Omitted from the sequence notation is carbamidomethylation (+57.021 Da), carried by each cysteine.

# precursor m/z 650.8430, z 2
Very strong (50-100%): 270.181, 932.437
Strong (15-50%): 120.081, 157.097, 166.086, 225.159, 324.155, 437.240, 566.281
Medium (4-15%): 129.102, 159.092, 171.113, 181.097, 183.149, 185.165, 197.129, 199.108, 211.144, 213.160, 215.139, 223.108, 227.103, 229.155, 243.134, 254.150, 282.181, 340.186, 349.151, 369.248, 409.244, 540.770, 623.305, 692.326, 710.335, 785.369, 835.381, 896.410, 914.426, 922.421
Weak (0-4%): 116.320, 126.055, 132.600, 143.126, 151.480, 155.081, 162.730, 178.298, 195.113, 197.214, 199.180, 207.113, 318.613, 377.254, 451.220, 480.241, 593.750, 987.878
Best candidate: GVLVPPELEGSGF, firm
Modified residues: none; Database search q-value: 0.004; Organism: Caenorhabditis elegans
What each peak is: 932.437 [y9] | 270.181 [b3] | 324.155 [internal-PPE] | 437.240 [internal-PPEL] | 157.097 [b2] | 566.281 [internal-PPELE] | 166.086 [y1] | 120.081 [Imm-F] | 223.108 [y2] | 129.102 [a2] | 185.165 [internal-VL-CO] | 835.381 [y8] | 914.426 [y9-H2O] | 227.103 [internal-PE] | 243.134 [internal-EL] | 340.186 [internal-PEL] | 349.151 [y4-H2O] | 215.139 [internal-EL-CO] | 369.248 [b4] | 199.108 [internal-PE-CO] | 213.160 [internal-VL] | 623.305 [internal-PPELEG] | 197.129 [internal-VP] | 195.113 [internal-PP]

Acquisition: The sample derives from Caenorhabditis elegans. Sample details: strain: syp-4::ha(ie29); gfp::cosa-1(meIs8); genotype: HA-tagged SYP-4, GFP-tagged COSA-1; material: meiotic nuclei from germline; time: young adult (48 hours after L1); medium: peptone-enriched nematode growth medium with E. coli OP50; treatment: bait: anti-HA antibody (SYP-4::HA); extract: anti-HA immunoprecipitation, in-gel digestion. Protease used: chymotrypsin.